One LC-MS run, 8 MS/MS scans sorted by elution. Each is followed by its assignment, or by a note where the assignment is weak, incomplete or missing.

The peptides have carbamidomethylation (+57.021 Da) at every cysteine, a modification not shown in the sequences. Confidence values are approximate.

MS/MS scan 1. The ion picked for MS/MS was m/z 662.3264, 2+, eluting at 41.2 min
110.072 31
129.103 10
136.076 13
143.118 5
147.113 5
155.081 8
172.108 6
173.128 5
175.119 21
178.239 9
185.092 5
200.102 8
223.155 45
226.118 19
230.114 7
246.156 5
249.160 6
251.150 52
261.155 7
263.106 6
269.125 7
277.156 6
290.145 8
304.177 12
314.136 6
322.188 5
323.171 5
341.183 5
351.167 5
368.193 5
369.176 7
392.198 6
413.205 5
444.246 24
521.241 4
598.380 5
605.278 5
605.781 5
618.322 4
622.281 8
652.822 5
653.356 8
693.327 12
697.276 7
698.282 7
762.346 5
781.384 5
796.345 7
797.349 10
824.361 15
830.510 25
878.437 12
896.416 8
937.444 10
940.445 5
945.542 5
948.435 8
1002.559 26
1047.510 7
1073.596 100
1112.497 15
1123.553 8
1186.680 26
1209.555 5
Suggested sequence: QASVIMATEMNK isolated at M+1
P(correct): 90%
Bond coverage: 9 of 11
Fragment ions:
- 129.103: y1-H2O
- 147.113: y1
- 172.108: a2
- 200.102: b2
- 261.155: y2
- 269.125: b3-H2O
- 368.193: b4-H2O
- 369.176: b4-NH3
- 392.198: y3
- 521.241: y4
- 622.281: y5
- 652.822: prec-H2O^2+
- 693.327: y6
- 824.361: y7
- 937.444: y8
- 1123.553: y10

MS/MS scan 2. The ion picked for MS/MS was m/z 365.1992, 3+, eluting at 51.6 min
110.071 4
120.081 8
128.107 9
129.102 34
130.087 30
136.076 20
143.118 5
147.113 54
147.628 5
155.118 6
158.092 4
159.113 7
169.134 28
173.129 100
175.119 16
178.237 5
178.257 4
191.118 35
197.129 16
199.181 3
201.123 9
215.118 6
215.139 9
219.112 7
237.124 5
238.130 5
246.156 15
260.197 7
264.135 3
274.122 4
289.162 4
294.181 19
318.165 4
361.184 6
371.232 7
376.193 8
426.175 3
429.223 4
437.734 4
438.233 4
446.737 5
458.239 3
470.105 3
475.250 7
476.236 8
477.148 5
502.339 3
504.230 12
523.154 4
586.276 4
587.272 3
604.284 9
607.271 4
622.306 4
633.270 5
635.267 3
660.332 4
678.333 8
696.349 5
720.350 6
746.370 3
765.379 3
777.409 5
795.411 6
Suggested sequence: unidentified

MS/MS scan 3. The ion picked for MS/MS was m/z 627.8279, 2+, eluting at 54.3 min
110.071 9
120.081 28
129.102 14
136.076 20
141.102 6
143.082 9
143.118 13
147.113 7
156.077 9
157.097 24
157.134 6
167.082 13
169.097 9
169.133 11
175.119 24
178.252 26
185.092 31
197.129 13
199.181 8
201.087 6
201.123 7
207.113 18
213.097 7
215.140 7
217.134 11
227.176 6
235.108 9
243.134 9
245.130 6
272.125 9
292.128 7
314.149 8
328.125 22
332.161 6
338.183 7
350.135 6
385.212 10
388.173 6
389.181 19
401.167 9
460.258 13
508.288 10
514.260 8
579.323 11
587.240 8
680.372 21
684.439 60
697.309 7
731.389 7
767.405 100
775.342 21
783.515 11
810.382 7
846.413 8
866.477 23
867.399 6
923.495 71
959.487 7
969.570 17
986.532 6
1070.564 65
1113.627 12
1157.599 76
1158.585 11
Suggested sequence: PSFGVSTAAVYR
P(correct): 99%
Bond coverage: 10 of 11; Taxon: Moorella thermoacetica
Fragment ions:
- 120.081: imm(F)
- 136.076: imm(Y)
- 143.082: AA internal
- 157.097: a2
- 167.082: b2-H2O
- 175.119: y1
- 185.092: b2
- 207.113: SF-CO internal
- 235.108: SF internal
- 292.128: SFG internal
- 314.149: b3-H2O
- 332.161: b3
- 338.183: y2
- 389.181: b4
- 508.288: y4
- 579.323: y5
- 680.372: y6
- 767.405: y7
- 866.477: y8
- 923.495: y9
- 1070.564: y10
- 1157.599: y11

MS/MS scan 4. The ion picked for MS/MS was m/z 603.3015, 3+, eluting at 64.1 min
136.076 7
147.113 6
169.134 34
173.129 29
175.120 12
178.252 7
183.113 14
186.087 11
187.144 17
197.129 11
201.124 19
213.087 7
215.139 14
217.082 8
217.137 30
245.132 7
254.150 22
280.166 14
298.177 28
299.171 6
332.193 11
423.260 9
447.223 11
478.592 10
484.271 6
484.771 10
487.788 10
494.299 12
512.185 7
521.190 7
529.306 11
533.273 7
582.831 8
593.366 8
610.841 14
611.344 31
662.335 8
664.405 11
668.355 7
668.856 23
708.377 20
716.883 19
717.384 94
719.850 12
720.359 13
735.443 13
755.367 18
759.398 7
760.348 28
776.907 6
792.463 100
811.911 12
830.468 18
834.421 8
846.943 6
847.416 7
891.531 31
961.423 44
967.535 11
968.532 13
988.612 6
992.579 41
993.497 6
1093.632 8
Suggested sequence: ANLADLAGGTATDNAAIAR and a sodium ion in place of a proton (+21.982 Da), position not fixed by the fragments
P(correct): 35%
Fragment ions:
- 175.120: y1
- 186.087: b2
- 299.171: b3
- 662.335: y14^2+
- 719.850: y15^2+
- 755.367: y16^2+
- 811.911: y17^2+

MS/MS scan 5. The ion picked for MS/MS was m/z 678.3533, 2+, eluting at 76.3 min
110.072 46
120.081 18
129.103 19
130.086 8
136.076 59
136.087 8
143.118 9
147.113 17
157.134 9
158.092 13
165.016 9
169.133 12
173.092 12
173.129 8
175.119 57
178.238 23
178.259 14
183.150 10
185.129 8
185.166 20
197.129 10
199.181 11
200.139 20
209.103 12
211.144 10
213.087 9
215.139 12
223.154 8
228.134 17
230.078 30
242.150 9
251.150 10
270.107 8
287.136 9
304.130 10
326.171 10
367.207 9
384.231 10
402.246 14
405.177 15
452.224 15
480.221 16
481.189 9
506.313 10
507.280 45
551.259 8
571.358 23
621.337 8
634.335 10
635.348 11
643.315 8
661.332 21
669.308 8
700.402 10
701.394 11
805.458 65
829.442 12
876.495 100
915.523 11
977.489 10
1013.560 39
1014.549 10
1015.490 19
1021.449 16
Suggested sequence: NN(deam)LHAGLELAFR
P(correct): 75%
Competing matches: N(deam)NLHAGLELAFR (confidence 10%)
Fragment ions (first sequence):
- 110.072: imm(H)
- 120.081: imm(F)
- 157.134: LA-CO internal
- 158.092: y1-NH3
- 175.119: y1
- 185.129: LA internal
- 209.103: HA internal
- 223.154: LH-CO internal
- 230.078: b2
- 242.150: AGL internal
- 251.150: LH internal
- 452.224: a4
- 480.221: b4
- 506.313: y4
- 507.280: y9^2+
- 551.259: b5
- 621.337: y11^2+
- 635.348: y5
- 805.458: y7
- 876.495: y8
- 1013.560: y9

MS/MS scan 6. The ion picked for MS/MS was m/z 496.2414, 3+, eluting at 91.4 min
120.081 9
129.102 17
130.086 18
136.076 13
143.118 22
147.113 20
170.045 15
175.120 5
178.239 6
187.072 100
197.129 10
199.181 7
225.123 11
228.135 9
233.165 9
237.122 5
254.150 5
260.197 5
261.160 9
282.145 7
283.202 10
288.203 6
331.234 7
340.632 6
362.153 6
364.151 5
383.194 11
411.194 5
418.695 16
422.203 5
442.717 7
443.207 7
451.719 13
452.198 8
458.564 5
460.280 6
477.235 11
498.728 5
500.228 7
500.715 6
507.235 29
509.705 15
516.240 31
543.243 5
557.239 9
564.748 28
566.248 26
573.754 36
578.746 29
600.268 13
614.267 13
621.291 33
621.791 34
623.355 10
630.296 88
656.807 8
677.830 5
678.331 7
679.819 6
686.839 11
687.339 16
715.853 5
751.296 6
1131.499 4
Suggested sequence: GGIIDEGALYEALK with a calcium ion in place of two protons (+37.947 Da) (unlocalised)
P(correct): 90%
Fragment ions:
- 129.102: y1-H2O
- 130.086: y1-NH3
- 136.076: imm(Y)
- 147.113: y1
- 228.135: b3
- 260.197: y2
- 331.234: y3
- 364.151: YEA internal
- 460.280: y4
- 477.235: y13^3+
- 507.235: y9-H2O^2+
- 516.240: y9^2+
- 564.748: y10-H2O^2+
- 573.754: y10^2+
- 621.291: y11-H2O^2+
- 621.791: y11-H2O^2+ iso1
- 630.296: y11^2+
- 677.830: y12-H2O^2+
- 678.331: y12-NH3^2+
- 686.839: y12^2+
- 687.339: y12^2+ iso1
- 751.296: b8

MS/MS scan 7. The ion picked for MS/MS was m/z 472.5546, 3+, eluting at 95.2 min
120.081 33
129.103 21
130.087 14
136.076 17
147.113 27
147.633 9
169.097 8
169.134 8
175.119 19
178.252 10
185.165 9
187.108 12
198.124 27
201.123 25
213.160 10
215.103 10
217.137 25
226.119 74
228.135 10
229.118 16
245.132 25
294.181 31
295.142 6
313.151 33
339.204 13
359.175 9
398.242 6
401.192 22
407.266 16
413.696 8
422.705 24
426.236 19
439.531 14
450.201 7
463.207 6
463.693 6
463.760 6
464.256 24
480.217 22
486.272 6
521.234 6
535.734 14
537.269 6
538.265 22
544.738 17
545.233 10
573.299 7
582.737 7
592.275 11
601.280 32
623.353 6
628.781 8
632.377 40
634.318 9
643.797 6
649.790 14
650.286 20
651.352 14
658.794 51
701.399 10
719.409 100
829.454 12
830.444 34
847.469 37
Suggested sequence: VDLEDAVFNISR with a calcium ion in place of two protons (+37.947 Da) (unlocalised)
P(correct): 25%
Fragment ions:
- 120.081: imm(F)
- 175.119: y1
- 187.108: a2
- 215.103: b2
- 401.192: y10^3+
- 439.531: y11^3+
- 480.217: y8^2+
- 535.734: y9-H2O^2+
- 544.738: y9^2+
- 592.275: y10-H2O^2+
- 601.280: y10^2+
- 649.790: y11-H2O^2+
- 650.286: y11-NH3^2+
- 658.794: y11^2+

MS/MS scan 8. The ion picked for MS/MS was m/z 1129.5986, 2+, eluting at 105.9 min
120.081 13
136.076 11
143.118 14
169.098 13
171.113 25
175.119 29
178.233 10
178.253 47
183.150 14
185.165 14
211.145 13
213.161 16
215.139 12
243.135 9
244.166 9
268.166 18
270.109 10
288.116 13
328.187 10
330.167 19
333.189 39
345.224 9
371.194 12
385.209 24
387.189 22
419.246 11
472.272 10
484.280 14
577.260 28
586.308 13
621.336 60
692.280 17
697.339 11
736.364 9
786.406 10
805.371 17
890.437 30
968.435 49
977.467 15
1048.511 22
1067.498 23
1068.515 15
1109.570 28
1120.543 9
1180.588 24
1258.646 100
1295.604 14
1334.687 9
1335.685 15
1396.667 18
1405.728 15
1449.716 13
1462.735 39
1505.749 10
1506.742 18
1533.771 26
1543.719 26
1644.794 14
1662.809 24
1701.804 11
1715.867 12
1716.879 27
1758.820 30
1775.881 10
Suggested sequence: VLTLDPLGGGPGAPTTYIDLMR isolated at M+1
P(correct): 85%
Bond coverage: 7 of 21
Fragment ions:
- 136.076: imm(Y)
- 175.119: y1
- 185.165: a2
- 213.161: b2
- 419.246: y3
- 1109.570: y9
- 1334.687: y12
- 1335.685: y12 iso1
- 1505.749: y15
- 1506.742: y15 iso1
- 1715.867: y17
- 1716.879: y17 iso1

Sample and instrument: Species sampled: Moorella thermoacetica ATCC 39073. Proteomics of the Moorella thermoacetica-CdS photosynthetic biohybrid system, aiming to clarify electron transport, CO2 fixation and energy production. Conditions of this sample: strain: ATCC 39073. The proteins underwent trypsin digestion. Recorded with HCD fragmentation (instrument: Orbitrap Fusion Lumos).